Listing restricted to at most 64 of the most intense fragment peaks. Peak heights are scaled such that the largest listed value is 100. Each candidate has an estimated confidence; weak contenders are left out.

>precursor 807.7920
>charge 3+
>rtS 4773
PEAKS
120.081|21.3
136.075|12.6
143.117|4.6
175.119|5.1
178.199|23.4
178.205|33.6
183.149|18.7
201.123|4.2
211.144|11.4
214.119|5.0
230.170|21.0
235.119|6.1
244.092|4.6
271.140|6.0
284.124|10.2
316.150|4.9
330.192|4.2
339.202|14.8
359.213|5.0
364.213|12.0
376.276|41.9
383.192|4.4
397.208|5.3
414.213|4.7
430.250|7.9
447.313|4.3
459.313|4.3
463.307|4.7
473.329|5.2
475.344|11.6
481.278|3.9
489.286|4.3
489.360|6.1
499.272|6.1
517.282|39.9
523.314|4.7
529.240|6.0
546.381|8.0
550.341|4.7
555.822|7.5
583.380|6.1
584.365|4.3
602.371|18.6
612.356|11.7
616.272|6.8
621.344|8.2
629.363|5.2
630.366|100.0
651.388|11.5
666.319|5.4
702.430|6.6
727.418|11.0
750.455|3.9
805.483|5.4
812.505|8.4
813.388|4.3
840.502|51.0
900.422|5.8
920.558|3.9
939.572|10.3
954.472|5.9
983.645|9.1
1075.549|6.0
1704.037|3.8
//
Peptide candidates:
1) (tmt)-EASIPIVNGLSDLYHPIQIL (confidence 90%)
Calculated mass: 2420.3518 Da; Intensity explained: 49%; Bonds covered: 8 of 19; Protein match: Ornithine transcarbamylase, mitochondrial (Otc, P11725); Taxon: Mus musculus; Observed mass: 2420.354 Da; Termini: one end was not made by the enzyme
Matched peaks: 136.075: Y immonium, 230.170: cleaved tag, 271.140: internal-VNG, 316.150: internal-LSD, 339.202: internal-PIQ, 359.213: b(1), 414.213: internal-LYH, 430.250: b(2), 481.278: internal-PIVNG, 489.286: a(3), 499.272: b(3)-H2O, 517.282: b(3), 529.240: internal-DLYH, 583.380: y(5), 602.371: a(4), 612.356: b(4)-H2O, 630.366: b(4), 727.418: b(5), 812.505: a(6), 840.502: b(6), 939.572: b(7)

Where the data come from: Sample species: Mus musculus. Sample details: run type: fraction series; material: liver; genotype: Hlcs floxed; time: 24 h fasted; tmt mix: eGFP-injected control and iCre-injected Hlcs liver knockout; fraction: 8. The peptides come from proteins digested with trypsin. Instrument = Orbitrap Fusion Lumos; fragmentation = HCD.